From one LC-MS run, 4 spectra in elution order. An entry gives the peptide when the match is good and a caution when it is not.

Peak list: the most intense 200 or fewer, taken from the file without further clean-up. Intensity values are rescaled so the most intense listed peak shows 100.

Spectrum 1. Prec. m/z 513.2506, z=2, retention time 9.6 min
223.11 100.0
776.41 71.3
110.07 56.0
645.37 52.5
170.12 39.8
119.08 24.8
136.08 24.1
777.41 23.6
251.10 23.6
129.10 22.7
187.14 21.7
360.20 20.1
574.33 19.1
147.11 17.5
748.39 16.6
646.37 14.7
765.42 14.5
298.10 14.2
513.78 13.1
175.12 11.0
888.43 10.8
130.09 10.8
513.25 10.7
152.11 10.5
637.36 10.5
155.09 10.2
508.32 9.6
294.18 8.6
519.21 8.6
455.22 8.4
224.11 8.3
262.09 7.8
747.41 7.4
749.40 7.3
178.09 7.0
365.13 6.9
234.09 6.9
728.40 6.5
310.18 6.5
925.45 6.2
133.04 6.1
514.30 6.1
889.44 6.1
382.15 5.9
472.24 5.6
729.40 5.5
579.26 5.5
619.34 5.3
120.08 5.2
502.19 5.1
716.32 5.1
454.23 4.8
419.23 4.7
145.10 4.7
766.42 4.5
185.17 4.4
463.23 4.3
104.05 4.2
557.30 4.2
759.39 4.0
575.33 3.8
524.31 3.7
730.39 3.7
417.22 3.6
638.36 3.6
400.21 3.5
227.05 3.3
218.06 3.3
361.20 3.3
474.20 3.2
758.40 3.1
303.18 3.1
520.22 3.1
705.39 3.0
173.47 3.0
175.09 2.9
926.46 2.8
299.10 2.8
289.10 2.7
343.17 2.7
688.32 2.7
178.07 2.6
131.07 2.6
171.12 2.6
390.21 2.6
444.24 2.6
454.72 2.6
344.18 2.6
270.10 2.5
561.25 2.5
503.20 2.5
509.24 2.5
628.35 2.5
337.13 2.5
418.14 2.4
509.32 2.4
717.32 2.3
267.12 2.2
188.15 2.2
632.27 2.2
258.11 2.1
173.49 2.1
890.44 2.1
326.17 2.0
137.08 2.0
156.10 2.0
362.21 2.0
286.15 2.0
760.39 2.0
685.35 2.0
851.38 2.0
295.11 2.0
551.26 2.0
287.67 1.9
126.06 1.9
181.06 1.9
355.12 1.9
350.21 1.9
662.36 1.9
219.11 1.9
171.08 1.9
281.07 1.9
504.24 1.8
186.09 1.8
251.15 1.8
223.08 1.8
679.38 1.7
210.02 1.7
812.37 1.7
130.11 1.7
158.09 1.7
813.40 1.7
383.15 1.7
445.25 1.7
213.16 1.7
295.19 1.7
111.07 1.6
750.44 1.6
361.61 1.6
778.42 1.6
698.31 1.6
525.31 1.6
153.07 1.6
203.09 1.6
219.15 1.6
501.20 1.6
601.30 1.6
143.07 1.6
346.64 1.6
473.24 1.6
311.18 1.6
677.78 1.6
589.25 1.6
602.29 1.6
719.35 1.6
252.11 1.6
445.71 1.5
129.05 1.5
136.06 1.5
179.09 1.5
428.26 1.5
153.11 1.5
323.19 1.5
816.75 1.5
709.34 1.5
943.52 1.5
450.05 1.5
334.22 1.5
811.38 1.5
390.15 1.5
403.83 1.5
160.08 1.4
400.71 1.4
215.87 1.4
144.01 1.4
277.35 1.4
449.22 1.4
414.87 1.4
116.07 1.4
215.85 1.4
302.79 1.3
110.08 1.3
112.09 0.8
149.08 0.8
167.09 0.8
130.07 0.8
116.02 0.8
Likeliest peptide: HC[Carbamidomethyl]GFK[hydroxyisobutyryl]YK (prob. 75%); else another sequence or form (prob. 25%)
Explained peaks: [(147.11, "y1"), (310.18, "y2"), (524.31, "y3"), (728.40, "y5"), (888.43, "y6"), (298.10, "b2"), (355.12, "b3"), (502.19, "b4"), (716.32, "b5"), (129.10, "y1-18"), (130.09, "y1-17"), (698.31, "b5-18"), (270.10, "a2"), (688.32, "a5"), (504.24, "p-18(2+)"), (513.25, "p(2+)"), (110.07, "immonium H"), (120.08, "immonium F"), (133.04, "immonium C(cam)"), (136.08, "immonium Y"), (111.07, "immonium H+i"), (130.11, "y1-18+i"), (137.08, "immonium Y+i"), (299.10, "b2+i"), (311.18, "y2+i"), (503.20, "b4+i"), (525.31, "y3+i"), (717.32, "b5+i"), (729.40, "y5+i"), (889.44, "y6+i"), (890.44, "y6+2i")]

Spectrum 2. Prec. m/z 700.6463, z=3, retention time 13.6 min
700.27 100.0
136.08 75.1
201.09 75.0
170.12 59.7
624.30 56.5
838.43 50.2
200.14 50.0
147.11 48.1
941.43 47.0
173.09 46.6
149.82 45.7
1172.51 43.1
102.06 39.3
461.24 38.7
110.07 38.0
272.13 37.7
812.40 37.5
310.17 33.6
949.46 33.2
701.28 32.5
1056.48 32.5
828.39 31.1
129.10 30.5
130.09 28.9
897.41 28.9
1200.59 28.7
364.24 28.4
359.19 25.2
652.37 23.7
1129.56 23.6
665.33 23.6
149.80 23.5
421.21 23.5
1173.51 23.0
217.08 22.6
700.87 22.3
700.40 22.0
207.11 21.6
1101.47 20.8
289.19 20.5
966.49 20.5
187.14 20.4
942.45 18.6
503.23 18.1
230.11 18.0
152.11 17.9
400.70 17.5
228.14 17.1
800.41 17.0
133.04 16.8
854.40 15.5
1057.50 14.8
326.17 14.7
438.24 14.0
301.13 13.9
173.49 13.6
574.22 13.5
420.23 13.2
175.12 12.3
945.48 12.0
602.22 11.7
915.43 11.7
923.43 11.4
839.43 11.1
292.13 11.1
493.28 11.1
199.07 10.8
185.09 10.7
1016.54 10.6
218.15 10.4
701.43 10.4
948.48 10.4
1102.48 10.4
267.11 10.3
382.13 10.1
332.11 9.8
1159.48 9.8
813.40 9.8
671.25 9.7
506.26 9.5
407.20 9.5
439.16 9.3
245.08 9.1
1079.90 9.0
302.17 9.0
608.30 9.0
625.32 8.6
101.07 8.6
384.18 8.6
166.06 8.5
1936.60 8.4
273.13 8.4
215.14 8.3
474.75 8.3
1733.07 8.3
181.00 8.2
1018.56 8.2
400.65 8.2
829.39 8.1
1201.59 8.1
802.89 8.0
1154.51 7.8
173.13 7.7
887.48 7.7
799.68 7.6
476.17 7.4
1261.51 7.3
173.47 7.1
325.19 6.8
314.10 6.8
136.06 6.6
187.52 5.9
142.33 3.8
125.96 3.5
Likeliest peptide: IIHEDGYSEDEC[Carbamidomethyl]K[hydroxyisobutyryl]QYK (prob. 90%)
Elemental formula: C90H134N22O34S
Precursor mass error: +0.8 ppm
Explained intensity: 33%
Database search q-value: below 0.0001
Protein: Guanine nucleotide-binding protein G(i) subunit alpha-3 (Gnai3, Q9DC51)
Residues: 55-70
Taxon: Mus musculus
Explained peaks: [(147.11, "y1"), (310.17, "y2"), (438.24, "y3"), (652.37, "y4"), (812.40, "y5"), (941.43, "y6"), (1056.48, "y7"), (364.24, "b3"), (493.28, "b4"), (608.30, "b5"), (665.33, "b6"), (828.39, "b7"), (915.43, "b8"), (1159.48, "b10"), (129.10, "y1-18"), (130.09, "y1-17"), (420.23, "y3-18"), (421.21, "y3-17"), (923.43, "y6-18"), (897.41, "b8-18"), (314.10, "SED-18 internal"), (332.11, "SED internal"), (382.13, "HED internal"), (439.16, "HEDG internal"), (503.23, "C[Carbamidomethyl]K[hydroxyisobutyryl]Q internal"), (506.26, "K[hydroxyisobutyryl]QY internal"), (101.07, "immonium Q"), (102.06, "immonium E"), (110.07, "immonium H"), (133.04, "immonium C(cam)"), (136.08, "immonium Y"), (813.40, "y5+i"), (829.39, "b7+i")]

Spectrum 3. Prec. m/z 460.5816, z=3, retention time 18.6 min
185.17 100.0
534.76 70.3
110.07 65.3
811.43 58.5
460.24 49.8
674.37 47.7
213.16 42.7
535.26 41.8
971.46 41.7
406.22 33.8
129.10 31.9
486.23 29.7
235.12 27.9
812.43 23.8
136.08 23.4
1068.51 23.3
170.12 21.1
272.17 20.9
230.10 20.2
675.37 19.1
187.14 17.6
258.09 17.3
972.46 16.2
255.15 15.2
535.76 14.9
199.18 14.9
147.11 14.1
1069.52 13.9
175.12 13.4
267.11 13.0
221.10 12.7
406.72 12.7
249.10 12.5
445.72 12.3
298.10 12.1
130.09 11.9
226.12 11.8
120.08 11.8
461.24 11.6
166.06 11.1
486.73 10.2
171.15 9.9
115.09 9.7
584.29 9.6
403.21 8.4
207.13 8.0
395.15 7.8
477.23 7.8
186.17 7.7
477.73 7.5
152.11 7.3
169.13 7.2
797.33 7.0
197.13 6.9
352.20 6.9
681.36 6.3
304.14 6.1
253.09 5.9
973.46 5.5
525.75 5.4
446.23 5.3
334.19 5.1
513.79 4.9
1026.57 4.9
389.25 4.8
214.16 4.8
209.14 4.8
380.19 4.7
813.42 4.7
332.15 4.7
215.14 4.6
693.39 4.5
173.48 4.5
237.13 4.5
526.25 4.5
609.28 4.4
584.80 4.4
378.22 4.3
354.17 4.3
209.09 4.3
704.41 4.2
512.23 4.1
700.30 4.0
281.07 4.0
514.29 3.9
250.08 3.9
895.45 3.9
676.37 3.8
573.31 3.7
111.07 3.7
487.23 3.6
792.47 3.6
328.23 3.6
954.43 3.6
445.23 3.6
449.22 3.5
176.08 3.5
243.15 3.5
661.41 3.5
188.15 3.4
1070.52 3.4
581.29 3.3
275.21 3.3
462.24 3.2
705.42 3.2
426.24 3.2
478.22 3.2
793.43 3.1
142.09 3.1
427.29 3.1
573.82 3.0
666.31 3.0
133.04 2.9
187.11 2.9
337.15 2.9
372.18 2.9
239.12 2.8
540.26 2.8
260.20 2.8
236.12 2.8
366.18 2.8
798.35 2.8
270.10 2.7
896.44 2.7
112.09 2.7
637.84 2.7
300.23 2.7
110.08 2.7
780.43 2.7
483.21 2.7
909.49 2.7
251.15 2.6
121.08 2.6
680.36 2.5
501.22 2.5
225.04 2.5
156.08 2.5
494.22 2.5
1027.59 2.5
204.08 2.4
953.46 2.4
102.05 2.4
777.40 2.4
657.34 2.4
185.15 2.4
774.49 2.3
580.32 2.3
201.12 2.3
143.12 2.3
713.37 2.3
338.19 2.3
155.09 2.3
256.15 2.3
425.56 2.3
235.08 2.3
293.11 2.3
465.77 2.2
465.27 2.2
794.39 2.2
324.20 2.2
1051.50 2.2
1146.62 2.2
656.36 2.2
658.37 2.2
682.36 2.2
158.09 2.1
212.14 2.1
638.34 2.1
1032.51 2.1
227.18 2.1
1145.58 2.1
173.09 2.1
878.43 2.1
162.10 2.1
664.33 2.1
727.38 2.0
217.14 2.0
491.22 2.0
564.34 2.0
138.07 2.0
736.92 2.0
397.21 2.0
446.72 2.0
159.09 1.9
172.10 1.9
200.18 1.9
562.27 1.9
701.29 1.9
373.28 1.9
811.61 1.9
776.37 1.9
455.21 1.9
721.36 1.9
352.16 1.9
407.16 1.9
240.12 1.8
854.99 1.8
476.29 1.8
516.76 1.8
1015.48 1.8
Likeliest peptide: LVVPC[Carbamidomethyl]HK[hydroxyisobutyryl]GMPR (prob. 90%)
Elemental formula: C60H102N18O15S2
Precursor mass error: +1.2 ppm
Explained intensity: 54%
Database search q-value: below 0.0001
Protein: Tyrosine-protein kinase Fyn (Fyn, P39688)
Residues: 242-252
Taxon: Mus musculus
Explained peaks: [(175.12, "y1"), (272.17, "y2"), (403.21, "y3"), (674.37, "y5"), (811.43, "y6"), (406.22, "y6(2+)"), (971.46, "y7"), (486.23, "y7(2+)"), (1068.51, "y8"), (534.76, "y8(2+)"), (584.29, "y9(2+)"), (213.16, "b2"), (158.09, "y1-17"), (255.15, "y2-17"), (657.34, "y5-17"), (954.43, "y7-17"), (185.17, "a2"), (169.13, "VP-28 internal"), (197.13, "VP internal"), (230.10, "PC[Carbamidomethyl]-28 internal"), (258.09, "PC[Carbamidomethyl] internal"), (270.10, "C[Carbamidomethyl]H-28 internal"), (298.10, "C[Carbamidomethyl]H internal"), (324.20, "HK[hydroxyisobutyryl]-28 internal"), (352.20, "HK[hydroxyisobutyryl] internal"), (395.15, "PC[Carbamidomethyl]H internal"), (494.22, "VPC[Carbamidomethyl]H internal"), (512.23, "C[Carbamidomethyl]HK[hydroxyisobutyryl] internal"), (540.26, "HK[hydroxyisobutyryl]GM internal"), (609.28, "PC[Carbamidomethyl]HK[hydroxyisobutyryl] internal"), (666.31, "PC[Carbamidomethyl]HK[hydroxyisobutyryl]G internal"), (110.07, "immonium H"), (112.09, "immonium R-17"), (133.04, "immonium C(cam)"), (111.07, "immonium H+i"), (186.17, "a2+i"), (214.16, "b2+i"), (256.15, "y2-17+i"), (406.72, "y6(2+)+i"), (486.73, "y7(2+)+i"), (487.23, "y7(2+)+2i"), (535.26, "y8(2+)+i"), (535.76, "y8(2+)+2i"), (584.80, "y9(2+)+i"), (675.37, "y5+i"), (812.43, "y6+i"), (972.46, "y7+i"), (973.46, "y7+2i"), (1069.52, "y8+i"), (1070.52, "y8+2i")]

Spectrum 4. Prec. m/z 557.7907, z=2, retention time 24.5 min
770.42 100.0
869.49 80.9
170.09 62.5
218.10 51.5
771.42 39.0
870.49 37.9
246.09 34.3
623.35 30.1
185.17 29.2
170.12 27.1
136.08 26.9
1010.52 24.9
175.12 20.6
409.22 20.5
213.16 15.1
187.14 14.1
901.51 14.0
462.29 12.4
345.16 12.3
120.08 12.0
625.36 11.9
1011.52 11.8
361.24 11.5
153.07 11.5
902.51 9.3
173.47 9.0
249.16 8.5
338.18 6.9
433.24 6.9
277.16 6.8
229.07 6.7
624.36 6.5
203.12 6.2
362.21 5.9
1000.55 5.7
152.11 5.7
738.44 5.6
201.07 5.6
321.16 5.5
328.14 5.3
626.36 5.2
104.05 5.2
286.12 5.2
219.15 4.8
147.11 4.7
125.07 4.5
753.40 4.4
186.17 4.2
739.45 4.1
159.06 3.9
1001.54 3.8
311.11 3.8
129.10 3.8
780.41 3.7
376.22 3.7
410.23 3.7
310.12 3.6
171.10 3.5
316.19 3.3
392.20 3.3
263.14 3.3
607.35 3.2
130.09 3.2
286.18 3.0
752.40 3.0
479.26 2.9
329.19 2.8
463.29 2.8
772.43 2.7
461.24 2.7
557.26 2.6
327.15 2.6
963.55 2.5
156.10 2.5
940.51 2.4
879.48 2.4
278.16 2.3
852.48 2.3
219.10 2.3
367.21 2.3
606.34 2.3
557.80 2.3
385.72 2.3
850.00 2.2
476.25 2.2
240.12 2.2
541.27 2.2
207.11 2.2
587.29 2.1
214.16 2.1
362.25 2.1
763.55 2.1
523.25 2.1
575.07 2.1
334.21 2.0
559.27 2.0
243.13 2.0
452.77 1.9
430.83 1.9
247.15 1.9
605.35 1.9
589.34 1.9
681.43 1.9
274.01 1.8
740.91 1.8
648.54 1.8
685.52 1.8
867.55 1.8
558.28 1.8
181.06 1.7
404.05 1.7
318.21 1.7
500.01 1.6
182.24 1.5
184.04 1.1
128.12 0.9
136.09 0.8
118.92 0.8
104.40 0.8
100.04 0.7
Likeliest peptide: NMVFK[hydroxyisobutyryl]AYR (prob. 90%)
Elemental formula: C51H79N13O13S
Precursor mass error: +2.5 ppm
Explained intensity: 53%
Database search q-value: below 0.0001
Protein: NADH dehydrogenase [ubiquinone] 1 beta subcomplex subunit 6 (Ndufb6, Q3UIU2)
Residues: 59-66
Taxon: Mus musculus
Explained peaks: [(175.12, "y1"), (338.18, "y2"), (409.22, "y3"), (623.35, "y4"), (770.42, "y5"), (385.72, "y5(2+)"), (869.49, "y6"), (246.09, "b2"), (345.16, "b3"), (321.16, "y2-17"), (392.20, "y3-17"), (229.07, "b2-17"), (327.15, "b3-18"), (328.14, "b3-17"), (218.10, "a2"), (219.15, "VF-28 internal"), (247.15, "VF internal"), (286.18, "K[hydroxyisobutyryl]A internal"), (334.21, "FK[hydroxyisobutyryl]-28 internal"), (362.21, "FK[hydroxyisobutyryl] internal"), (433.24, "FK[hydroxyisobutyryl]A internal"), (104.05, "immonium M"), (120.08, "immonium F"), (136.08, "immonium Y"), (219.10, "a2+i"), (410.23, "y3+i"), (624.36, "y4+i"), (771.42, "y5+i"), (772.43, "y5+2i"), (870.49, "y6+i")]

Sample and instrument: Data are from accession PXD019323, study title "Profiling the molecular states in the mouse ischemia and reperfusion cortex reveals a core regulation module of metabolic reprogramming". The specimen is from Mus musculus. Brain tissue lysed in 8 M urea, reduced, alkylated, trypsin digested; lactylpeptides enriched with pan anti-lactyllysine antibody beads; nanoLC (EASY-nLC 1000, 15 cm C18) on Q Exactive Plus, DDA top 12. The proteins underwent trypsin digestion. How were the spectra acquired? On Q Exactive Plus, using HCD.